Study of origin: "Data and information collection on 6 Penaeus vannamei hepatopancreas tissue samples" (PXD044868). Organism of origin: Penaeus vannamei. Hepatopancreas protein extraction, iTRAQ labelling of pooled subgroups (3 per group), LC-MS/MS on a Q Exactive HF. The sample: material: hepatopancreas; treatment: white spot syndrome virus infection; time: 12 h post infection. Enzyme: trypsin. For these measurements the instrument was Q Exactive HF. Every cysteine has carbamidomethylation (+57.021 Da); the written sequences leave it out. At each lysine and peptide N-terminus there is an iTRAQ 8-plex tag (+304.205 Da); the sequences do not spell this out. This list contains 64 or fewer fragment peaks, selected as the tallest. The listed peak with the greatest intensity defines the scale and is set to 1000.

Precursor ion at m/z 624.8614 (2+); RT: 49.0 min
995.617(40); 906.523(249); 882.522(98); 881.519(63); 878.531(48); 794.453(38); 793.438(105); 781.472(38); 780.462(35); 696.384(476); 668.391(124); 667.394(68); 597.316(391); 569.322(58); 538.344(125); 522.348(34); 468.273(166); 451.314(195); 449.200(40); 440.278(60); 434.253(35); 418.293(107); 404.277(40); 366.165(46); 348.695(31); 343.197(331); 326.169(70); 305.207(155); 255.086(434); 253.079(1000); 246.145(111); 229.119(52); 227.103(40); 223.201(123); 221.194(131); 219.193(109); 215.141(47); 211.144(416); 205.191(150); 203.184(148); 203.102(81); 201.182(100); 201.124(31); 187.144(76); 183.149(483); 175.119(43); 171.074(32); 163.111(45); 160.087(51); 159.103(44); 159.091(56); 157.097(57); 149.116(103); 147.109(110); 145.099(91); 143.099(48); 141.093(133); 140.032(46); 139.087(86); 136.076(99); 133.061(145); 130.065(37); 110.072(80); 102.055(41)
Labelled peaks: 133.061 [y(1) +N], 246.145 [y(2) +L], 343.197 [y(3) +P], 468.273 [b(1) +Y], 597.316 [b(2) +E], 696.384 [b(3) +V], 793.438 [b(4) +P], 906.523 [b(5) +L], 229.119 [y(2)-NH3], 326.169 [y(3)-NH3], 440.278 [a(1)], 569.322 [a(2)], 668.391 [a(3)], 878.531 [a(5)], 102.055 [imm. E], 136.076 [imm. Y]
Match: YEVPLPLN 99%
Mods: only the fixed ones
Elemental formula: C52[13C]7H93N12[15N]O16
Backbone bonds with an ion: 7 of 7
Neutral mass: 1247.708 Da
Specificity: one end was not made by the enzyme
Residues the ladder does not order: none